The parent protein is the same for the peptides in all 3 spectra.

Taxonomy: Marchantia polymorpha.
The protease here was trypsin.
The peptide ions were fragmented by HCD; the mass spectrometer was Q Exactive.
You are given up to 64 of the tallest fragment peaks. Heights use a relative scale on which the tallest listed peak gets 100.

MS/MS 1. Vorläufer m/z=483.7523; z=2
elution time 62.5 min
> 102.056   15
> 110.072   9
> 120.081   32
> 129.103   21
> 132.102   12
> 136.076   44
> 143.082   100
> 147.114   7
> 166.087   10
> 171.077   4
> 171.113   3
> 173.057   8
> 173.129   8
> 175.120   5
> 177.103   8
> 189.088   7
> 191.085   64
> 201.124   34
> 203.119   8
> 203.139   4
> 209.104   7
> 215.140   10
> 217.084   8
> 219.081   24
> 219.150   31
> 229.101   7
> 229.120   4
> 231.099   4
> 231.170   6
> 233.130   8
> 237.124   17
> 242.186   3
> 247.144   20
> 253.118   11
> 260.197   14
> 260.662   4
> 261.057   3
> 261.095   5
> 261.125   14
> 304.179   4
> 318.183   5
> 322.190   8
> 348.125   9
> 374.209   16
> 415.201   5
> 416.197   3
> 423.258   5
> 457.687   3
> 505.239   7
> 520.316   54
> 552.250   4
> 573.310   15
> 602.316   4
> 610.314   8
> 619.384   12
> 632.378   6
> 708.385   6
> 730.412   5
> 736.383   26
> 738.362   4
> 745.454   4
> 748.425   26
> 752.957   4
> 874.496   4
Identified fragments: 147.114 = y1 +K; 260.197 = y2 +L; 423.258 = y3 +Y; 520.316 = y4 +P; 260.662 = y4^2; 619.384 = y5 +V; 748.425 = y6 +E; 219.081 = b2 +SM; 348.125 = b3 +E; 129.103 = y1-H2O; 242.186 = y2-H2O; 730.412 = y6-H2O; 191.085 = a2; 374.209 = int(PYL); 102.056 = imm(E); 136.076 = imm(Y)
Rank 1: SMEVPYLK, 99%

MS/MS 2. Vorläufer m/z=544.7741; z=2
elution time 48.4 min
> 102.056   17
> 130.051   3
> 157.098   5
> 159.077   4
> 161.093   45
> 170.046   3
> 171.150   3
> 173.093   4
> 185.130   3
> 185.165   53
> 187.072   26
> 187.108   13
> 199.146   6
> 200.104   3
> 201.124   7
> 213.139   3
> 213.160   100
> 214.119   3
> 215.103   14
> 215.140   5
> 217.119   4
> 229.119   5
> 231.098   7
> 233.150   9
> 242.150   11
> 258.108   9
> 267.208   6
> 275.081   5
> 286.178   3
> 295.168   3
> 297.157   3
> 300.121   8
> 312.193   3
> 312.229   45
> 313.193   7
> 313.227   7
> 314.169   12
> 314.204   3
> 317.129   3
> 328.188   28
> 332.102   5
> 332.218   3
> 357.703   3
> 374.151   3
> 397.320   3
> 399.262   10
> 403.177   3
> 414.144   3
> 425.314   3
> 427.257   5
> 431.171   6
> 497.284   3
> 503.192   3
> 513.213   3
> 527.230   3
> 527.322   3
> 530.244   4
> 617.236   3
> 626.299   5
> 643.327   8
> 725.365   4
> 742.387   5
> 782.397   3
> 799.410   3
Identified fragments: 161.093 = y2 +AA; 213.160 = b2 +IV; 312.229 = b3 +V; 643.327 = b6 +NC[Carbamidomethyl]G; 742.387 = b7 +V; 799.410 = b8 +G; 626.299 = b6-NH3; 725.365 = b7-NH3; 782.397 = b8-NH3; 185.165 = a2; 157.098 = int(GV); 159.077 = int(GE-CO); 171.150 = int(VV-CO); 187.072 = int(GE); 199.146 = int(VV); 214.119 = int(VN); 258.108 = int(GEA); 275.081 = int(NC[Carbamidomethyl]); 317.129 = int(C[Carbamidomethyl]GV); 332.102 = int(NC[Carbamidomethyl]G); 374.151 = int(VNC[Carbamidomethyl]); 431.171 = int(VNC[Carbamidomethyl]G); 102.056 = imm(E)
Rank 1: IVVNC[Carbamidomethyl]GVGEAA, 99%

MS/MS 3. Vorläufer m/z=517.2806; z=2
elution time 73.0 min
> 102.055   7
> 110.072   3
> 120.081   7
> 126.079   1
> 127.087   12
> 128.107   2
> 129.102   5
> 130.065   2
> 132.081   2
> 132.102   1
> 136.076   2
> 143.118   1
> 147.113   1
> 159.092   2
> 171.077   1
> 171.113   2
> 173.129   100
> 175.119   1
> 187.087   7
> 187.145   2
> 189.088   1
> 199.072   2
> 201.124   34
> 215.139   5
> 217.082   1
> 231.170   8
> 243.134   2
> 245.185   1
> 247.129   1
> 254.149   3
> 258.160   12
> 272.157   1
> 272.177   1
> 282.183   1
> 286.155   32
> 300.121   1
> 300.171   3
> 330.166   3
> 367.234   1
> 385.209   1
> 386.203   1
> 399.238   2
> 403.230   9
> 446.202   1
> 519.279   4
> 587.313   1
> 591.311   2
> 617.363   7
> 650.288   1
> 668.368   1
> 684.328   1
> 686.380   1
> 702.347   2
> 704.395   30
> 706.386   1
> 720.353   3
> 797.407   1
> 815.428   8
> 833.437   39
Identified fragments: 132.102 = y1 +L; 247.129 = y2 +D; 403.230 = y3 +R; 617.363 = y5 +TI; 704.395 = y6 +S; 833.437 = y7 +E; 201.124 = b2 +SL; 330.166 = b3 +E; 386.203 = y3-NH3; 686.380 = y6-H2O; 815.428 = y7-H2O; 173.129 = a2; 171.077 = int(ST-H2O); 187.145 = int(TI-CO); 189.088 = int(ST); 199.072 = int(ES-H2O); 215.139 = int(TI); 217.082 = int(ES); 243.134 = int(LE); 102.055 = imm(E)
Rank 1: SLESTIRDL, 99%

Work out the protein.
Large ribosomal subunit protein uL5c (AXG93_3256s1100, A0A176VLP2).

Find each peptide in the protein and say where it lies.
SMEVPYLK (109-116), IVVNCGVGEAA (118-128), SLESTIRDL (133-141).

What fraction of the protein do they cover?
Coverage = 28/287 residues = 10%.